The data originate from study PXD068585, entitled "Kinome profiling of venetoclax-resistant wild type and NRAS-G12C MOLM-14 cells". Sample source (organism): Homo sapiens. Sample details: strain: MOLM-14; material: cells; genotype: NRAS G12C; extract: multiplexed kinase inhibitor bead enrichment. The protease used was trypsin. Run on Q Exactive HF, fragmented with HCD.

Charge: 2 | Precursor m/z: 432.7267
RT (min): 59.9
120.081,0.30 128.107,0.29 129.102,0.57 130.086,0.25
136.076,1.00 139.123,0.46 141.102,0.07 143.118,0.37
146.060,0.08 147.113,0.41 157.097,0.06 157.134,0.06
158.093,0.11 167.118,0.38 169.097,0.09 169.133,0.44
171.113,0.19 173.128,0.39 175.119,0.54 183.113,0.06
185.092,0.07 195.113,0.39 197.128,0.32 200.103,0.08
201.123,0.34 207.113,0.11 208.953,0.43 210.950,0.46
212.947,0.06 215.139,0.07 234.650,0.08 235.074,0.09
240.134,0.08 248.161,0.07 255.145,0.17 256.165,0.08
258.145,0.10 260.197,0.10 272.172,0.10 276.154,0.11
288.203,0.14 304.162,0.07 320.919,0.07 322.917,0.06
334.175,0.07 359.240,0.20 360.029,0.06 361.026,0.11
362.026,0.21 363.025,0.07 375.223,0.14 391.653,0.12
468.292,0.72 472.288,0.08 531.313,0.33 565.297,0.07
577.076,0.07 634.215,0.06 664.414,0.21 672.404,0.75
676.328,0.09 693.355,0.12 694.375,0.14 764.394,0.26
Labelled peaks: {"y1 +K": 147.113, "y2 +E": 276.154, "y3 +V": 375.223, "y5 +GV": 531.313, "y6 +Y": 694.375, "y1-H2O": 129.102, "y1-NH3": 130.086, "y2-H2O": 258.145, "Y immonium": 136.076}
Ranked matches:
  [Acetyl]-GAYGVVEK	65%